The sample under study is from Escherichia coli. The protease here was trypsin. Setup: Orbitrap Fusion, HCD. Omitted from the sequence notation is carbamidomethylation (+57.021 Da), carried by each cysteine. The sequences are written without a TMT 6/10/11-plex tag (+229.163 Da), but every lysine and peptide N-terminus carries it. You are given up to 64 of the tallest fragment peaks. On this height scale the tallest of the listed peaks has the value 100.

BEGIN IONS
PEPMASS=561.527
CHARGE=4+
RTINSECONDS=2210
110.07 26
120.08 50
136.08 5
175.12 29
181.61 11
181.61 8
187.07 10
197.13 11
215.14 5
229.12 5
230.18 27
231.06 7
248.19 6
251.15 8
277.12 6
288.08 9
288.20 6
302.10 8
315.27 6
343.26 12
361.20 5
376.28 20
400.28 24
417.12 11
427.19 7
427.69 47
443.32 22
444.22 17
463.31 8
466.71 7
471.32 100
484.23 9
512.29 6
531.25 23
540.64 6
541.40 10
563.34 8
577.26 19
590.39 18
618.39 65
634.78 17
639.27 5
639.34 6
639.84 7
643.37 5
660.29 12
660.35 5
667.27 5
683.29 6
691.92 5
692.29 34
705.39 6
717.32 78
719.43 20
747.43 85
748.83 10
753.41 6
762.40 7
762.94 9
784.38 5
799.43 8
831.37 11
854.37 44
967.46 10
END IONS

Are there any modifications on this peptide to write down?
The answer is no.

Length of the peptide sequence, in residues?
19 residues.

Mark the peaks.
747.43 = b5 | 717.32 = y7 | 618.39 = b4 | 120.08 = Imm-F | 427.69 = y8 2+ | 854.37 = y8 | 692.29 = y13 2+ | 175.12 = y1 | 110.07 = Imm-H | 531.25 = y5 | 577.26 = y11 2+ | 634.78 = y12 2+ | 444.22 = y4 | 660.29 = y6 | 417.12 = int DDGE | 187.07 = int GE | 967.46 = y9 | 748.83 = y14 2+ | 288.08 = int DDG | 484.23 = y9 2+ | 302.10 = int DGE | 251.15 = int LH | 231.06 = int DD | 427.19 = y4-NH3 | 277.12 = int FE | 683.29 = y13-H2O 2+ | 229.12 = int ID

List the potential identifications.
#1 IGAFEIDDGELHGESPGDR	confident, 99%

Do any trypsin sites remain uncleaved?
Missed sites: 0.

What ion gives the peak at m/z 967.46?
m/z 967.46 = y9; the last 9 residues (LHGESPGDR), charge 1+.